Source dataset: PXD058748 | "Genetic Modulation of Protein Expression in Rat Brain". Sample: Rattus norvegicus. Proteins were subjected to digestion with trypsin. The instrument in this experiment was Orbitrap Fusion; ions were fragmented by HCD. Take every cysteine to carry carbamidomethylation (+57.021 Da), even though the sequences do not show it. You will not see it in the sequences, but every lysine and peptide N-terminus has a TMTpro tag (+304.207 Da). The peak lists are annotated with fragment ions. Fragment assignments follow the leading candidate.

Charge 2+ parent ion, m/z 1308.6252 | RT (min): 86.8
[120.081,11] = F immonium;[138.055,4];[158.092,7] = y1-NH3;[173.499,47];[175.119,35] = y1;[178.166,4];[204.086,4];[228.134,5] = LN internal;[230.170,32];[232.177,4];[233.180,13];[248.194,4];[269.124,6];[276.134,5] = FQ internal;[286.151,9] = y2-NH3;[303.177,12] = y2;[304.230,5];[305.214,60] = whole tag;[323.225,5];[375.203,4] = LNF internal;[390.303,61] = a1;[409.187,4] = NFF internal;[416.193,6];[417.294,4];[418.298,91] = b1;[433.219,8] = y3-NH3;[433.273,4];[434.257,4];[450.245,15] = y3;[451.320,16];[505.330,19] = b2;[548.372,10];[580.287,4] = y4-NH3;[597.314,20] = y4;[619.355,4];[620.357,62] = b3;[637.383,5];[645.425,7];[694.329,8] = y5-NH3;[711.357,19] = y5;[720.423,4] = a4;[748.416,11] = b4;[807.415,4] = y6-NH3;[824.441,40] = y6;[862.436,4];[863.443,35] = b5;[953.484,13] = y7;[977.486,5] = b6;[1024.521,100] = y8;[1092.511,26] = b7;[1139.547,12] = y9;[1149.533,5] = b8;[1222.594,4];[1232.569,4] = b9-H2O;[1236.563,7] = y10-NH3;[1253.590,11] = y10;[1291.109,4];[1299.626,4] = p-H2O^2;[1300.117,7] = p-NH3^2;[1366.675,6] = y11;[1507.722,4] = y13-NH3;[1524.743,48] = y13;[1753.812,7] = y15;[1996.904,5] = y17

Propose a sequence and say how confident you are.
1. ISDQDNDGTLNDAELNFFQR (confident, 99%)

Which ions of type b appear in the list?
b1, b2, b3, b4, b5, b6, b7 and b8.

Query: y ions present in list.
y1, y2, y3, y4, y5, y6, y7, y8, y9, y10, y11, y13, y15 and y17.

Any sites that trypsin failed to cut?
No missed cleavages.